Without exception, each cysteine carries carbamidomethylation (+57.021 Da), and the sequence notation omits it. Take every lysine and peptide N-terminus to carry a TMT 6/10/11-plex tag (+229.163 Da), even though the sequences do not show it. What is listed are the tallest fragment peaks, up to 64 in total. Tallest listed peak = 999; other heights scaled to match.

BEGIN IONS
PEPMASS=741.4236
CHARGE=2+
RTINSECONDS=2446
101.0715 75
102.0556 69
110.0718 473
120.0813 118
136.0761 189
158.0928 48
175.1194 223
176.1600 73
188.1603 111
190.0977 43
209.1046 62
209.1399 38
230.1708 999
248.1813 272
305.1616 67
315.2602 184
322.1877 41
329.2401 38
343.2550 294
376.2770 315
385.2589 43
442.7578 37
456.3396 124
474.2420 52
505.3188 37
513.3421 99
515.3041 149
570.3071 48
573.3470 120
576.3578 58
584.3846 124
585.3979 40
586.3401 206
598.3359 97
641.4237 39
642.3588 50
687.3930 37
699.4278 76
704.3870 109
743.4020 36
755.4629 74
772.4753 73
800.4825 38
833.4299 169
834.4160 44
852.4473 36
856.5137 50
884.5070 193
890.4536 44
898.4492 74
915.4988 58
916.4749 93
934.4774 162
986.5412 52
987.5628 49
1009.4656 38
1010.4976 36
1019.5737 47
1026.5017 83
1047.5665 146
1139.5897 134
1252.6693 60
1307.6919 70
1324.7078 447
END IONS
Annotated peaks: y1 +R = 175.1194, y2 +F = 322.1877, y4 +YI = 598.3359, y7 +GNE = 898.4492, y8 +Q = 1026.5017, y9 +I = 1139.5897, b1 +L = 343.2550, b2 +I = 456.3396, b4 +QG = 641.4237, b5 +N = 755.4629, b6 +E = 884.5070, b7 +Y = 1047.5665, y1-NH3 = 158.0928, y2-NH3 = 305.1616, a1 = 315.2602, a6 = 856.5137, a7 = 1019.5737, imm(Q) = 101.0715, imm(E) = 102.0556, imm(F) = 120.0813, imm(Y) = 136.0761, intact tag = 230.1708
Potential peptides:
1. LIQGNEYIFR, firm
Formula: C66[13C]4H109N16[15N]O18
Cleavages seen: 9 of 9
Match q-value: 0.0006
Protein's organism: Homo sapiens

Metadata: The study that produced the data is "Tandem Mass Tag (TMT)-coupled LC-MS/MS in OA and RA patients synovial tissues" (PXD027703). Organism(s): Homo sapiens. The sample: run type: fraction series; material: synovial tissue; mixed groups: rheumatoid arthritis pools and osteoarthritis pools; extract: high pH reversed-phase peptide fraction. Digestion: trypsin. Instrument used: Q Exactive. Fragmentation used: HCD.